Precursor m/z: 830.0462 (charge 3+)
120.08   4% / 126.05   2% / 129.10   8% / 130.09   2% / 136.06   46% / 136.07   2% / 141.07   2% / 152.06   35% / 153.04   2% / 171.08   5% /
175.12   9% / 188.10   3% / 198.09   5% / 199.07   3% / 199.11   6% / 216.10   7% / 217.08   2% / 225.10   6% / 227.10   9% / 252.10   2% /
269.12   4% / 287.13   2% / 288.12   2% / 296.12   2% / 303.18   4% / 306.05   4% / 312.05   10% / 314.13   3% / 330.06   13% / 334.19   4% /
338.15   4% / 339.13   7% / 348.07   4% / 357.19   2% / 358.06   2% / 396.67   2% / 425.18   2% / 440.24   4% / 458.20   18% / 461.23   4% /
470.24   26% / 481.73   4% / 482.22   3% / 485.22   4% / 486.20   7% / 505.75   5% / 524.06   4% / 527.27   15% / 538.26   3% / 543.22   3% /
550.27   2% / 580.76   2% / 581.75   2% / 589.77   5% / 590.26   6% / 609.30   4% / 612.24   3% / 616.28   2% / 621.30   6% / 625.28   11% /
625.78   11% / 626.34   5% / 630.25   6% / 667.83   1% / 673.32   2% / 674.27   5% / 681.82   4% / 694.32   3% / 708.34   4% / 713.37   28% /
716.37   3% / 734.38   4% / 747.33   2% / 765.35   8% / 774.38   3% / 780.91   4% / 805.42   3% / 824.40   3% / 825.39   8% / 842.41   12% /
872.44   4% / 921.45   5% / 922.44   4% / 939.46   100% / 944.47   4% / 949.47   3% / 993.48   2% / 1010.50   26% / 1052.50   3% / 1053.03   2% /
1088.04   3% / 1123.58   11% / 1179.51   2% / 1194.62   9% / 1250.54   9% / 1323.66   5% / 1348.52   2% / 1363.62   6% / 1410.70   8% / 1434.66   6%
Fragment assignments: y1 +R 175.12, y2 +Q 303.18, y3 +H 440.24, y4 +S 527.27, y5 +V 626.34, y6 +S 713.37, y6(2+) 357.19, y7 +E 842.41, y8 +P 939.46, y8(2+) 470.24, y9 +A 1010.50, y9(2+) 505.75, y10 +L 1123.58, y11 +A 1194.62, y12 +E 1323.66, y13 +S 1410.70, y14(2+) +H 774.38, y16(2+) +PV 872.44, y18(2+) +GS 944.47, b2 +QS 216.10, b3 +A 287.13, y7-H2O 824.40, y7-NH3 825.39, y8-H2O 921.45, y8-NH3 922.44, y8-H2O(2+) 461.23, y21-H3PO4(2+) 1088.04, b2-H2O 198.09, b2-NH3 199.07, b3-H2O 269.12, b13-NH3 1348.52, b13-H2O(2+) 674.27, a2 188.10, internal PE-CO 199.11, internal SE 217.08, internal HS 225.10, internal PE 227.10, internal SEA 288.12, internal PES-H2O 296.12, internal PES 314.13, internal PVH 334.19, internal HSEA 425.18, internal PVHSEA 621.30, imm. F 120.08
Hits: {"QSAS[Phospho]FGSPVHSEALAPESVSHQR": 0.95, "QSASFGS[Phospho]PVHSEALAPESVSHQR": 0.05}
Modifications: phosphorylation on S4; Formula: C102H159N32O39P; Calculated mass: 2487.1180 Da; Bond coverage: 18 of 22; Taxon: Mus musculus; Measured neutral mass: 2487.117 Da; Order taken from the database: Q1-S2, S4-F5, G6-S7, P8-V9

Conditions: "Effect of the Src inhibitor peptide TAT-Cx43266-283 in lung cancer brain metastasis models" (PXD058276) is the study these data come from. The origin of the sample is Mus musculus. The study tests whether the Src inhibitor peptide TAT-Cx43266-283 acts against lung cancer brain metastasis, using cancer stem cells from the murine LLC lung cancer line in vitro and as intracranial implants in immunocompetent mice. Phosphoproteomics of cells or brain tumour tissue was used to find signalling pathways changed by the peptide. Recorded for this sample: extract: phosphopeptides (titanium dioxide enrichment). Peptides were produced with trypsin as the protease. Run on Q Exactive.